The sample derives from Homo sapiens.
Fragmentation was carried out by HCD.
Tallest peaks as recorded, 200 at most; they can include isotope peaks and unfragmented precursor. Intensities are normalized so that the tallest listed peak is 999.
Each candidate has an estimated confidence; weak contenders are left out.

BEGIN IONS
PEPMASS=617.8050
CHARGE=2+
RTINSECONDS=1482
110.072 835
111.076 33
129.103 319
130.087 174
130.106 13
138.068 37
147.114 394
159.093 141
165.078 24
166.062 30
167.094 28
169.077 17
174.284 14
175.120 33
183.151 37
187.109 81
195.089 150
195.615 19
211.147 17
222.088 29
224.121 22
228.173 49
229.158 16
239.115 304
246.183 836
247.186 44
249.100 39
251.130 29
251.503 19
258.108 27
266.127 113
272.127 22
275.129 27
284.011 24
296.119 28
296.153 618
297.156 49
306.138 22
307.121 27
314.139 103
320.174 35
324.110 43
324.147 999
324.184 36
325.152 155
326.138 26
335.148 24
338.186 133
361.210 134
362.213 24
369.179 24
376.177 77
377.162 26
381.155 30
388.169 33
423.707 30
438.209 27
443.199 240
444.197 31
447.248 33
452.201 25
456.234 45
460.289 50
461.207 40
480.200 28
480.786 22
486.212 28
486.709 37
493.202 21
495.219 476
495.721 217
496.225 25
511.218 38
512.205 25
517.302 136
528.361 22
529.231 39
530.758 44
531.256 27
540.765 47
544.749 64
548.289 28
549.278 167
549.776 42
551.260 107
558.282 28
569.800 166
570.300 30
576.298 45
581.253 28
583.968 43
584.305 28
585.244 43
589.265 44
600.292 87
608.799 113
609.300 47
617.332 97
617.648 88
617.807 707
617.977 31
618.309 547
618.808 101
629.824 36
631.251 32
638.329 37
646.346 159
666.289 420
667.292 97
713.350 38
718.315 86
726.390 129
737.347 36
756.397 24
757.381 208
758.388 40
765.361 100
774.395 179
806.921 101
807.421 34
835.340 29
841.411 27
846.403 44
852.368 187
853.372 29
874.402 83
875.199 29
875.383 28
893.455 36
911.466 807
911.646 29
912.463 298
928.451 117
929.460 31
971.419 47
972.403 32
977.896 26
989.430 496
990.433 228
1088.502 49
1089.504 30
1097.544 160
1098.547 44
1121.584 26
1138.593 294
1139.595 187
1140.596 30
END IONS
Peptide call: HWHQEGVDVK, 99%
Formula: C55H79N17O16; Calculated mass: 1233.5891 Da; Error: +5.2 ppm; Source protein: Endoplasmic reticulum aminopeptidase 1 (ERAP1, Q9NZ08); Observed mass: 1233.595 Da; Order not shown by the fragments: none
Fragment annotation: 324.147 (b2), 246.183 (y2), 110.072 (imm(H)), 911.466 (y8), 617.807 (prec++), 296.153 (a2), 618.309 (prec++ iso1), 989.430 (b8), 495.219 (b8++), 147.114 (y1), 129.103 (y1-H2O), 912.463 (y8 iso1), 443.199 (b3-H2O), 990.433 (b8 iso1), 495.721 (b8++ iso1), 757.381 (y7-NH3), 130.087 (y1-NH3), 549.278 (y9++), 1097.544 (y9), 646.346 (y6), 325.152 (b2 iso1), 159.093 (imm(W)), 517.302 (y5), 361.210 (y3), 266.127 (internal HQ), 608.799 (prec-H2O++), 618.808 (prec++ iso2), 718.315 (b5), 874.402 (b7), 544.749 (b9++), 1088.502 (b9), 297.156 (a2 iso1), 228.173 (y2-H2O), 540.765 (y9-NH3++), 971.419 (b8-H2O), 609.300 (prec-H2O++ iso1), 456.234 (y8++), 247.186 (y2 iso1), 589.265 (b4), 1098.547 (y9 iso1), 846.403 (a7), 549.776 (y9++ iso1), 758.388 (y7-NH3 iso1), 461.207 (b3), 486.709 (b8-NH3++), 893.455 (y8-H2O), 111.076 (imm(H) iso1), 388.169 (b6++), 972.403 (b8-NH3), 444.197 (b3-H2O iso1), 1089.504 (b9 iso1), 486.212 (b8-H2O++), 581.253 (internal WHQE), 258.108 (internal QE), 496.225 (b8++ iso2), 756.397 (y7-H2O), 362.213 (y3 iso1), 306.138 (b2-H2O), 272.127 (internal GVD), 229.158 (y2-NH3), 130.106 (y1-H2O iso1)